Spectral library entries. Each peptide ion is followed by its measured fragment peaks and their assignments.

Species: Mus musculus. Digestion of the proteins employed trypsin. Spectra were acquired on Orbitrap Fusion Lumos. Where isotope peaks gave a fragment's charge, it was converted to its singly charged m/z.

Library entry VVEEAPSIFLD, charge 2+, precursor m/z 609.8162
120.081 49 immonium F
136.075 4
166.086 8
171.149 7 a2
175.119 7
185.165 36
199.144 6 b2
201.122 4
213.159 28
215.138 4
221.083 6
233.164 10
239.094 12
239.113 4
240.097 15
243.133 6
247.128 23 y2
258.109 11
261.159 9
277.117 5
279.169 4
299.061 10
325.186 5
333.188 8
353.180 13
355.069 100
364.150 4
394.196 5 y3
415.034 7
445.245 6 int(PSIF)
462.231 8
528.267 14 b5
591.273 21
591.358 6
592.359 8
595.282 17
691.366 8 y6
694.343 6 b7-H2O
702.306 4
712.348 7 b7
720.315 35
726.425 14
774.363 5
776.473 5
807.423 33 b8-H2O
825.434 34 b8
831.344 8
839.502 9
840.510 9
849.356 34
855.399 22
891.500 15
892.502 31
921.564 5
938.575 4
939.575 8
954.488 13 b9-H2O
962.439 45
972.503 37 b9
1002.470 5 y9-H2O
1005.585 79
1052.658 6
1218.567 22
1677.728 4
Confidence in the match: near certain

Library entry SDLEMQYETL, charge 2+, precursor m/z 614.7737
119.766 3
120.081 35
122.460 3
129.102 30
129.836 4
132.102 41 y1
136.076 45 immonium Y
145.669 5
157.133 37
159.092 8
161.840 4
163.822 5
171.149 7
174.729 5
175.118 9
185.128 25
194.035 5
201.123 6
203.066 18 b2
215.139 7 y2-H2O
229.118 11
233.149 91 y2
243.134 16
260.105 7
265.117 7
267.757 5
293.113 9
326.170 9
334.148 7
375.535 5
381.546 8
390.325 5
397.726 6
404.144 6
432.161 7
445.193 34 b4
525.255 7 y4
576.237 7 b5
603.302 6
606.774 6
619.284 7
656.698 6
696.687 7
774.445 15
822.939 20
831.057 7
886.402 7
887.408 42
942.474 8
996.400 8 b8
1002.565 9
1044.460 11
1091.973 6
1228.596 100
Confidence in the match: near certain